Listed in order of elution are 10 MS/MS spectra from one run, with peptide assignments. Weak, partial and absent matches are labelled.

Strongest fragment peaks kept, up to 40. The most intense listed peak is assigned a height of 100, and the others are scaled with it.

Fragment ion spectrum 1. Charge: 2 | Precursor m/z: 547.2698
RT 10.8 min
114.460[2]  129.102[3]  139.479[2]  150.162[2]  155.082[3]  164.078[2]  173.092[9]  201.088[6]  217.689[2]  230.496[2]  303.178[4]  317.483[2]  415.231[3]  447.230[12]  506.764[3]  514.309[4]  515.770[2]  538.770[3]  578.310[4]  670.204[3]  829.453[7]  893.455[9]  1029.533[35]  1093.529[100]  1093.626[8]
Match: AESDIM[+15.9949]KRQ - 90%
Modifications: oxidation on M6; Explained intensity: 68%
Ions assigned: 173.09: a2, 201.09: b2, 303.18: y2, 415.23: y7-CH4SO²⁺, 447.23: y7²⁺, 514.31: y4-CH4SO, 578.31: y4, 829.45: y7-CH4SO, 893.46: y7, 1093.53: parent

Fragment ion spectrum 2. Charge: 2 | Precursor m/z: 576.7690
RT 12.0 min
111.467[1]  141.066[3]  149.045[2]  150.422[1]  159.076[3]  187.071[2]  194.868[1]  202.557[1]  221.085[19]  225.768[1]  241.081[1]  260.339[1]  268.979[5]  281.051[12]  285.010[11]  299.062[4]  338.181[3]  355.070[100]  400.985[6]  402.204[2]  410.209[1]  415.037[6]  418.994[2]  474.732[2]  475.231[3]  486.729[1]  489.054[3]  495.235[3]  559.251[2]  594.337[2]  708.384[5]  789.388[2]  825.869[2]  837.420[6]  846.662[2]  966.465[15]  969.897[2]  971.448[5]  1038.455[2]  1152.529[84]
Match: GEEENQKRY - 90%
Modifications: none; Explained intensity: 39%; Protein: ATPase family AAA domain-containing protein 2 (ATAD2, Q6PL18); Protein's organism: Homo sapiens
Ions assigned: 159.08: a2, 187.07: b2, 338.18: y2, 410.21: y6-H2O²⁺, 474.73: y7-H2O²⁺, 594.34: y4, 708.38: y5, 837.42: y6, 966.47: y7, 971.45: b8, 1152.53: parent

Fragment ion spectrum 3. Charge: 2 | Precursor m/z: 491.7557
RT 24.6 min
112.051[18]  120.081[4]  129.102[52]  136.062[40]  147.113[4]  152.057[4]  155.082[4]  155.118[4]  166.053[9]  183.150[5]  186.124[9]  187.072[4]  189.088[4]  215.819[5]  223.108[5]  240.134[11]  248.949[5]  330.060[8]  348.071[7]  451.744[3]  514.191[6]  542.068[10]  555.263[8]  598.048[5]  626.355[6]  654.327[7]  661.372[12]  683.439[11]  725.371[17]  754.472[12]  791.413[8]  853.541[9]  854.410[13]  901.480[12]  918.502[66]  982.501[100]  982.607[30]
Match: KEAVGKM[+15.9949]GF - 90%
Modifications: oxidation on M7; Explained intensity: 33%; Protein: Protein zer-1 homolog (ZER1, Q7Z7L7); Protein's organism: Homo sapiens
Ions assigned: 120.08: immonium F, 223.11: y2, 240.13: b2-H2O, 555.26: y5, 654.33: y6, 661.37: y7-CH4SO, 725.37: y7, 854.41: y8, 982.50: parent

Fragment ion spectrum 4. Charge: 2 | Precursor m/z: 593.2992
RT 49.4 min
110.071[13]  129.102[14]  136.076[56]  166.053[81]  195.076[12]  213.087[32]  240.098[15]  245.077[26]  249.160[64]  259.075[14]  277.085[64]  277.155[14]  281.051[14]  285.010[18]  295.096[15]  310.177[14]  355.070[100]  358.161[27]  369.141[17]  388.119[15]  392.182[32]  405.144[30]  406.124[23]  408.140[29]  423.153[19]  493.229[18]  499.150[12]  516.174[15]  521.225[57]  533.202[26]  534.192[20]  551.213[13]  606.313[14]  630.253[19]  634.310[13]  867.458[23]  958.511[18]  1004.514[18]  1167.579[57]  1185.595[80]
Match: EELERPLHY - 45%
Ions assigned: 110.07: immonium H, 136.08: immonium Y, 867.46: b7, 1004.51: b8, 1185.60: parent
Likely co-fragmented peptide: IYDEIQQEM[+15.9949], 2+, precursor 592.76. Ions: 166.05: y1, 277.16: b2, 295.10: y2, 392.18: b3, 423.15: y3, 521.23: b4, 551.21: y4, 634.31: b5

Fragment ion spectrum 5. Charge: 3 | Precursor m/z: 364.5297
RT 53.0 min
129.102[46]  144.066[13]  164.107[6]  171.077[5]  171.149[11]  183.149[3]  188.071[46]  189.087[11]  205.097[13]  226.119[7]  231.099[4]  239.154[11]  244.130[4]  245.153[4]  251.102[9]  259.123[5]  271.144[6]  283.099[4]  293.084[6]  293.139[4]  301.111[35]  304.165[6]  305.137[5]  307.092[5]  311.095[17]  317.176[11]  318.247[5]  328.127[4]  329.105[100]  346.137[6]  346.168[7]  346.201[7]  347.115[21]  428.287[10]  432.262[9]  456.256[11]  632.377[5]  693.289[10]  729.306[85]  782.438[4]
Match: SEDKSIKVW - 90%
Modifications: none; Explained intensity: 8%; Protein: POC1 centriolar protein homolog B (POC1B, Q8TC44); Protein's organism: Homo sapiens
Ions assigned: 189.09: a2, 205.10: y1, 304.17: y2, 432.26: y3, 632.38: y5

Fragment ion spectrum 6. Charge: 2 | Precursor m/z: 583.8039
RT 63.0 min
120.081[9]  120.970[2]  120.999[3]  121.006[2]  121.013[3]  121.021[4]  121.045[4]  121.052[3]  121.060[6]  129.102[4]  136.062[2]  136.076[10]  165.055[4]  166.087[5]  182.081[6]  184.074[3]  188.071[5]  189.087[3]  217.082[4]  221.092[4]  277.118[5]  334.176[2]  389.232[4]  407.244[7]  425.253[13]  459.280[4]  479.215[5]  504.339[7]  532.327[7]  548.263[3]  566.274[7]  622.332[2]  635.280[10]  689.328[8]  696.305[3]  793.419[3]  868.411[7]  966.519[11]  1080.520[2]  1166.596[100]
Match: AEYRDIRLM - 85%
Modifications: none; Explained intensity: 46%; Protein: Proteasome activator complex subunit 1 (PSME1, Q06323); Protein's organism: Homo sapiens
Ions assigned: 136.08: immonium Y, 532.33: y4, 635.28: b5, 966.52: y7, 1166.60: parent

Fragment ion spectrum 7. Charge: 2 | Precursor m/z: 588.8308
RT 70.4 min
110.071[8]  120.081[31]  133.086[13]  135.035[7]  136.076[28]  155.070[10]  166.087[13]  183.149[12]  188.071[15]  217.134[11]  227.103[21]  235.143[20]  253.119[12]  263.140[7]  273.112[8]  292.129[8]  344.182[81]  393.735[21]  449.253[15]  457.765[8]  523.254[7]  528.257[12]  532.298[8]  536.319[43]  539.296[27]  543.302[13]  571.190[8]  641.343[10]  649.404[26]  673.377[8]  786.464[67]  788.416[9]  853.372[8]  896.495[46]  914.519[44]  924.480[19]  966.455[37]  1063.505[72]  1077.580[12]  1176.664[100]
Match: VYQHLFTRI - 99%
Modifications: none; Explained intensity: 43%; Protein: AP-5 complex subunit zeta-1 (AP5Z1, O43299); Protein's organism: Homo sapiens
Ions assigned: 110.07: immonium H, 120.08: immonium F, 136.08: immonium Y, 235.14: a2, 263.14: b2, 292.13: int(YQ), 393.74: y6²⁺, 449.25: y7-NH3²⁺, 457.77: y7²⁺, 528.26: b4, 536.32: y4, 539.30: y8²⁺, 641.34: b5, 649.40: y5, 786.46: y6, 788.42: b6, 914.52: y7, 1077.58: y8

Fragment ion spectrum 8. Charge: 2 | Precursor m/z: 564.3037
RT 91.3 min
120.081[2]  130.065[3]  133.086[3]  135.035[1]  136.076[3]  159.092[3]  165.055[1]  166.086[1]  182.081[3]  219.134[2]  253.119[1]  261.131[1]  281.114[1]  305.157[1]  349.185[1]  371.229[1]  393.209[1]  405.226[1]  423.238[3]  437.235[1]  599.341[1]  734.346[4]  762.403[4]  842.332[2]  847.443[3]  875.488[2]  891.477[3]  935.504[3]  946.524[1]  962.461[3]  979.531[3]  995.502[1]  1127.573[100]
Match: KELDLYLAY - 90%
Modifications: none; Explained intensity: 10%
Ions assigned: 136.08: immonium Y, 182.08: y1, 253.12: y2, 371.23: b3, 599.34: b5, 762.40: b6, 875.49: b7, 946.52: b8

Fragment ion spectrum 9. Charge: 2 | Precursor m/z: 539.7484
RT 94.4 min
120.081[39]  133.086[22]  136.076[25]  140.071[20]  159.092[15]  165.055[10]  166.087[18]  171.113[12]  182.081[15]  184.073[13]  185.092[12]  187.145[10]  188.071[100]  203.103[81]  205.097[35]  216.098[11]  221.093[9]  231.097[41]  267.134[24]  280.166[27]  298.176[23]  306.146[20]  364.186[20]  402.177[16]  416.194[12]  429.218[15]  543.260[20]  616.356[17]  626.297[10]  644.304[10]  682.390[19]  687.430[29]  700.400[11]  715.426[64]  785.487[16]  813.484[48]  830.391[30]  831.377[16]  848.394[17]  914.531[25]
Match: TEPSIMNTW - 90%
Modifications: none; Explained intensity: 38%; Protein: ETS homologous factor (EHF, Q9NZC4); Protein's organism: Homo sapiens
Ions assigned: 159.09: immonium W, 203.10: a2, 205.10: y1, 231.10: b2, 280.17: int(PSI-H2O), 298.18: int(PSI), 306.15: y2, 402.18: y3-H2O, 429.22: int(PSIM), 543.26: int(PSIMN), 644.30: int(PSIMNT), 830.39: y7-H2O, 831.38: y7-NH3, 848.39: y7

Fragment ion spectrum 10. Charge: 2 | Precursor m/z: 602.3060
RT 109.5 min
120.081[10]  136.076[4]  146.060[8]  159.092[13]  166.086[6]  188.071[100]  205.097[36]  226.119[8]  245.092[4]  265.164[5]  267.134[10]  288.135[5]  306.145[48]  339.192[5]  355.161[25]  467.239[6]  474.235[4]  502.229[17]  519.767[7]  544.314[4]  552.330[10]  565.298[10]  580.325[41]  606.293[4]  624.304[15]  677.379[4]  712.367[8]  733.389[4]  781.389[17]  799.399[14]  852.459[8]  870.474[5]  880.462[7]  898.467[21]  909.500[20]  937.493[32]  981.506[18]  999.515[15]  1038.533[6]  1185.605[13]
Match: FPQEPLSVTW - 99%
Modifications: none; Explained intensity: 48%
Ions assigned: 120.08: immonium F, 159.09: immonium W, 205.10: y1, 226.12: int(PQ), 288.14: y2-H2O, 306.15: y2, 355.16: int(PQE), 474.24: y4-H2O, 502.23: b4, 565.30: int(PQEPL), 712.37: b6, 781.39: b7-H2O, 799.40: b7, 870.47: a8, 880.46: b8-H2O, 898.47: b8, 981.51: b9-H2O, 999.52: b9, 1038.53: y9-H2O

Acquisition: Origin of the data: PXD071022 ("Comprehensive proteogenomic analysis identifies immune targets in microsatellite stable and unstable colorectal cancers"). The material is from Homo sapiens. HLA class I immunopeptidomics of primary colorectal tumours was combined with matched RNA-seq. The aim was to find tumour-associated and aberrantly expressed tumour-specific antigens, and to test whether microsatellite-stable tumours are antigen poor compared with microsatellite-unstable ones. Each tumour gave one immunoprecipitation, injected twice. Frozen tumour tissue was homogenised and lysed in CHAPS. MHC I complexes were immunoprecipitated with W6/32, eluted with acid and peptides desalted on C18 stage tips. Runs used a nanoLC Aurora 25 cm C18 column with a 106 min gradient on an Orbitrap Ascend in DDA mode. Conditions of this sample: material: primary tumor tissue (sigmoid colon); clinical group: colon adenocarcinoma; extract: HLA class I peptides (W6/32 immunoprecipitation). Protease digestion: not performed. MS instrument: Orbitrap Ascend.